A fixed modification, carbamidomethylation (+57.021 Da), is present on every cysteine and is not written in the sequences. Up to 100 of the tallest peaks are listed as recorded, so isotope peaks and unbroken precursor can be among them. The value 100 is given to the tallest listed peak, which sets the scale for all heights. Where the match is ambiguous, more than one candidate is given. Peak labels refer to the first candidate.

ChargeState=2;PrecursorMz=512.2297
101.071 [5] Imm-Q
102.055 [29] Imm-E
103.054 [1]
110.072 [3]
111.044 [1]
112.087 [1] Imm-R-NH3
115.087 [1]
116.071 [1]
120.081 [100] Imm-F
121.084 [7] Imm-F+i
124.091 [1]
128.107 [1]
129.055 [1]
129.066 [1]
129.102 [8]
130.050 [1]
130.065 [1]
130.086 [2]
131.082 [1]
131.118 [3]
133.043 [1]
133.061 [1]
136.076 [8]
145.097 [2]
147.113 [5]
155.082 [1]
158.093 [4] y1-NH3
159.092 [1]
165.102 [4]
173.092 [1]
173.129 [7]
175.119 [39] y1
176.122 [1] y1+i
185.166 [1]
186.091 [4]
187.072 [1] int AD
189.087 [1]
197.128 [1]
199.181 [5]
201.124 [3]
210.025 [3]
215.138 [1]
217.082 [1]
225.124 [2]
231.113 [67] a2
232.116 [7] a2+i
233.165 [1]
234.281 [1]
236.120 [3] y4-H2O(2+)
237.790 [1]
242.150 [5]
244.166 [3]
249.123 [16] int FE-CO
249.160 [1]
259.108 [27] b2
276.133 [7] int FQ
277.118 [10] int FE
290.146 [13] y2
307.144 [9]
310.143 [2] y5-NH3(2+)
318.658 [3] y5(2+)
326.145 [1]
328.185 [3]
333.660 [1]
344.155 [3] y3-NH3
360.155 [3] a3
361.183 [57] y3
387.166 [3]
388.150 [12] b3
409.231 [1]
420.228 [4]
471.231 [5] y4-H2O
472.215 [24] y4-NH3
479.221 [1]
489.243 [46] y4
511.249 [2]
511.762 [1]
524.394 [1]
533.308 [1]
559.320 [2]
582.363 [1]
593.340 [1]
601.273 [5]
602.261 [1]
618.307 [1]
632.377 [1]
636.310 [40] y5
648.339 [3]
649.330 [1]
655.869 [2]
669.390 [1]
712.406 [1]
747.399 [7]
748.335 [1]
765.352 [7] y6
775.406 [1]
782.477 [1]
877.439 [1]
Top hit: (-17.03)-QFEFQADR - firm
Chemical formula: C46H62N12O15
Calculated mass: 1022.4458 Da
Mass error: -0.9 ppm
Bond coverage: 6 of 7
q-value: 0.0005
From protein: CAAX prenyl protease (Tb09.211.0680, Q38E89)
Organism: Trypanosoma brucei
Neutral mass: 1022.445 Da
Stretches of unproven order: Q1-F2

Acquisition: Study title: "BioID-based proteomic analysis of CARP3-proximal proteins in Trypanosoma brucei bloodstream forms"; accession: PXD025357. The sample was obtained from Trypanosoma brucei. The sample: material: cells; time: bloodstream form. Protease for the digest: trypsin. What were the spectra measured on? Q Exactive. The software merged each recognised isotope cluster into one peak at charge 1.